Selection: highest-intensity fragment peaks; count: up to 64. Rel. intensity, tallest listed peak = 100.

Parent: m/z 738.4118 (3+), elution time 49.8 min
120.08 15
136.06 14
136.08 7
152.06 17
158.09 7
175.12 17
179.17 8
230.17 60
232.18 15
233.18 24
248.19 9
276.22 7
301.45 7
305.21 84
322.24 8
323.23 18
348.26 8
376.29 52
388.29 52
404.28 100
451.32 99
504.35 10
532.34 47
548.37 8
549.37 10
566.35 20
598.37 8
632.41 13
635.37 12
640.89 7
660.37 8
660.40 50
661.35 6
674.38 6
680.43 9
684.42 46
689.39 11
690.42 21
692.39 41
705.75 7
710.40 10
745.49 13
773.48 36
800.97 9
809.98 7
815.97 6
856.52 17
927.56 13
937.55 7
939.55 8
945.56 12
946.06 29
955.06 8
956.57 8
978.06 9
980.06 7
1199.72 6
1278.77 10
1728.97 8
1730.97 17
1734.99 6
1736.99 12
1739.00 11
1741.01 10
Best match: [+304.2071]-VQQLM[+15.9949]AK[+304.2071]GS[+79.9663]DK[+304.2071] (prob. 99%)
Modified residues: a TMTpro tag on the N-terminus, oxidation on M5, a TMTpro tag on K7, phosphorylation on S9 and a TMTpro tag on K11
Formula: C74[13C]21H165N18[15N]6O30PS
Calculated mass: 2212.2108 Da
Intensity explained: 50%
Bonds covered: 6 of 10
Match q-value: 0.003
Organism: Mus musculus
Precursor neutral mass: 2212.214 Da
Residues whose order the peaks leave open: M5-S9
Assigned peaks: 451.32 [y(1)], 566.35 [y(2)], 404.28 [b(1)], 532.34 [b(2)], 660.40 [b(3)], 773.48 [b(4)], 635.37 [y(3)-H3PO4], 692.39 [y(4)-H3PO4], 598.37 [y(6)-H3PO4++], 856.52 [b(5)-CH4SO], 927.56 [b(6)-CH4SO], 376.29 [a(1)], 504.35 [a(2)], 632.41 [a(3)], 745.49 [a(4)], 705.75 [p-H3PO4+++], 305.21 [cleaved tag]

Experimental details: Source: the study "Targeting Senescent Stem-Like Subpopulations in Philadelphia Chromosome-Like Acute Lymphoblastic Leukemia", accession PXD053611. The material is from Mus musculus. Cells were lysed, digested, desalted and labelled with TMT16, then pooled. The pool was separated by high-pH HPLC into 40 fractions concatenated to 20. Phosphopeptides were enriched with TiO2 and analysed on a Q Exactive HF. Sample conditions: run type: fraction series; material: leukemia cells from xenograft; health: CRLF2-rearranged Ph-like B-cell acute lymphoblastic leukemia; treatment: ruxolitinib in vivo; extract: TiO2 phosphopeptide enrichment; mixed channels: ruxolitinib 0, 3, 7, 28, 56 days in two xenograft models; fraction: 4. Proteins were cut into peptides with trypsin. The instrument in this experiment was Q Exactive HF; ions were fragmented by HCD.